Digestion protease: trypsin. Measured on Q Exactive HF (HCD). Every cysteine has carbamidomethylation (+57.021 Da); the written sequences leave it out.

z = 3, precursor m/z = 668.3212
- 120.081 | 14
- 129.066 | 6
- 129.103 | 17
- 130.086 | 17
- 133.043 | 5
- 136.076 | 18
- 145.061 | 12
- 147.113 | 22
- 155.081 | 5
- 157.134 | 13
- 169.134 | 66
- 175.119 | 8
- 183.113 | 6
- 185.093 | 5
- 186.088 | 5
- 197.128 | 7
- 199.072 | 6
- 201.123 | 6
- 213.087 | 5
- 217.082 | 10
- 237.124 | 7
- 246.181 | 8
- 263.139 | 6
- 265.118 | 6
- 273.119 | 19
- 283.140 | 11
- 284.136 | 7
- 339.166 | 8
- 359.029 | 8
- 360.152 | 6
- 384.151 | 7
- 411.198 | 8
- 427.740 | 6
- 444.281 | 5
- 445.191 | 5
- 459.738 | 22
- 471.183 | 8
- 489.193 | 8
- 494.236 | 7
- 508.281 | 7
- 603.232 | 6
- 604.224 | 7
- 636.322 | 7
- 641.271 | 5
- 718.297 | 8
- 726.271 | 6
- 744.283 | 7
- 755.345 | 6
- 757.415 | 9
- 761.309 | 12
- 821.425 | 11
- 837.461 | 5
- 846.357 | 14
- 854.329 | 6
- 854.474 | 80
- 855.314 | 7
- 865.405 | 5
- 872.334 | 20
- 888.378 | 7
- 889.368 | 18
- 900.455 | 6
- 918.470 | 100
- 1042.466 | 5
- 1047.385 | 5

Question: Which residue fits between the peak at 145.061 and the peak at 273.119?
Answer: Delta = 128.058; match: glutamine (Q) (residue mass 128.059).

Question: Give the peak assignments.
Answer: y1 +K 147.113 | y4 +M[+15.9949]TL 508.281 | y7 +GQQ 821.425 | y8 +P 918.470 | y8^2 459.738 | b2 +SG 145.061 | b3 +Q 273.119 | b4 +S 360.152 | b5 +E 489.193 | b6 +D 604.224 | b7 +R[+0.9840] 761.309 | b8 +Q 889.368 | b8^2 445.191 | y1-H2O 129.103 | y1-NH3 130.086 | y4-CH4SO 444.281 | y8-CH4SO 854.474 | y8-H2O 900.455 | y8-CH4SO^2 427.740 | b5-H2O 471.183 | b7-NH3 744.283 | b8-NH3 872.334 | int. PGQ 283.140 | int. PGQQ 411.198

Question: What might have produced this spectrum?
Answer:
1. SGQSEDR[+0.9840]QPVPGQQM[+15.9949]TLK (confidence 90%)

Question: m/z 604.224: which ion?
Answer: m/z 604.224 corresponds to b6, i.e. the first 6 residues (SGQSED), charge 1+.

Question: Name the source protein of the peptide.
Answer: Complement C3 (C3, P01024), residues 567 to 584.